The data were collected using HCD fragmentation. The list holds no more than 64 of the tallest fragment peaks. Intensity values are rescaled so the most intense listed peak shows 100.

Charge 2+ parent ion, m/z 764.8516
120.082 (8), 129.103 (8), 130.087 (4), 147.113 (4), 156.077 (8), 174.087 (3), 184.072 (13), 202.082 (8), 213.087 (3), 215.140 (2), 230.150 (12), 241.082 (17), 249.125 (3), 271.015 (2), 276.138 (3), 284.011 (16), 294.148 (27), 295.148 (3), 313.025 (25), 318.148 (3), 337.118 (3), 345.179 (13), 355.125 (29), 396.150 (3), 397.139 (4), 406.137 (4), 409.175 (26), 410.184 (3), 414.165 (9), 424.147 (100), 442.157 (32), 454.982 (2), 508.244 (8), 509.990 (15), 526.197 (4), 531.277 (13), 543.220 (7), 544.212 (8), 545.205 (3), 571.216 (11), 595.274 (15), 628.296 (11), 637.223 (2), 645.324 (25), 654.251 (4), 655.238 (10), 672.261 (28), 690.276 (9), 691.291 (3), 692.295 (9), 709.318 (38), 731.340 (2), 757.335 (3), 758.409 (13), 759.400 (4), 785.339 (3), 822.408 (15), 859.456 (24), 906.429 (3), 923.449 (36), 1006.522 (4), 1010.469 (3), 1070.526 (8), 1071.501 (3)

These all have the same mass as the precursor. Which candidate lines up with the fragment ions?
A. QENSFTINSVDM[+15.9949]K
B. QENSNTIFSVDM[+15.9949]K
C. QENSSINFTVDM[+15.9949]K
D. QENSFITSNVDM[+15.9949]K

A: QENSFTINSVDM[+15.9949]K. Per candidate, the matched b and y ions number 9 for A, 6 for B, 5 for C and 7 for D.

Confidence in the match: near certain, 99%
Fragment assignments: imm. F (120.082); y1-H2O (129.103); y1-NH3 (130.087); y1 (147.113); y2-CH4SO (230.150); b2-NH3 (241.082); y2-H2O (276.138); y2 (294.148); y3-CH4SO (345.179); b3-NH3 (355.125); y3 (409.175); b4-NH3 (442.157); y4 (508.244); y5-CH4SO (531.277); y5 (595.274); y6-CH4SO (645.324); b6-NH3 (690.276); y6-NH3 (692.295); y6 (709.318); y7-CH4SO (758.409); y7 (822.408); y8-CH4SO (859.456); y8-NH3 (906.429); y8 (923.449); y9-CH4SO (1006.522); y9 (1070.526)